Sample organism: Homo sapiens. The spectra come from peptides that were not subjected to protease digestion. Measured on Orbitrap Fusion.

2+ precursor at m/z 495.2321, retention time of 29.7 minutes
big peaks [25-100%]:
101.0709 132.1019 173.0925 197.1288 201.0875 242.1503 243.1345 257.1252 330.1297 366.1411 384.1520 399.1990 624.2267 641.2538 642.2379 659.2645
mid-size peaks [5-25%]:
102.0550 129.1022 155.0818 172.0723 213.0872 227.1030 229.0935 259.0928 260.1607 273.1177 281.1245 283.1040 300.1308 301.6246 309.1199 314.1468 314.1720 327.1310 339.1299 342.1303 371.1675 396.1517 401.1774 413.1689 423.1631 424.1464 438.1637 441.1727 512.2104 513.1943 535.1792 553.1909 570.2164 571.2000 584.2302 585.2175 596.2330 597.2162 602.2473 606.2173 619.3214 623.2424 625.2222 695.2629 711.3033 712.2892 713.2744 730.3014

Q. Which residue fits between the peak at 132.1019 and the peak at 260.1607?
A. With a residue mass of 128.0586, glutamine (Q) matches the gap of 128.0588.

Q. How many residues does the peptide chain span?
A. It contains 10 residues.

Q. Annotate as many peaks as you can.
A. 132.1019 (y1), 260.1607 (y2), 201.0875 (b2), 330.1297 (b3), 602.2473 (b6), 659.2645 (b7), 730.3014 (b8), 242.1503 (y2-H2O), 243.1345 (y2-NH3), 314.1720 (y3-NH3), 413.1689 (b4-H2O), 584.2302 (b6-H2O), 585.2175 (b6-NH3), 641.2538 (b7-H2O), 642.2379 (b7-NH3), 712.2892 (b8-H2O), 713.2744 (b8-NH3), 173.0925 (a2), 229.0935 (internal NGG), 257.1252 (internal GAQ), 273.1177 (internal TNG), 300.1308 (internal NGGA), 314.1468 (internal GGAQ), 101.0709 (immonium Q), 102.0550 (immonium E)

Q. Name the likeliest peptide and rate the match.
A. AEETNGGAQI
Confidence: secure, 99%

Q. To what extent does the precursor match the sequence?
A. Computed m/z 495.2304, giving +3.5 ppm error.